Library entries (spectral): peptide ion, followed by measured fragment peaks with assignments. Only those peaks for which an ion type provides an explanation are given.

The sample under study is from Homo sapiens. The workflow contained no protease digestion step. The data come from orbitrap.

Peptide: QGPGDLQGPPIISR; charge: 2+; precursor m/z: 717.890
175.119; 7.6% [y1]
201.124; 4.0% [internal IS]
262.150; 13.9% [y2]
266.113; 3.6% [b3-NH3]
270.108; 16.0% [internal PGD]
375.234; 15.6% [y3]
438.163; 70.0% [b5-NH3]
551.246; 9.6% [b6-NH3]
625.343; 5.2% [y12 2+]
682.423; 26.6% [y6]
736.329; 10.4% [b8-NH3]
739.448; 100.0% [y7]
850.481; 7.6% [y8-NH3]
867.502; 38.6% [y8]
980.589; 7.5% [y9]
Assignment confidence: high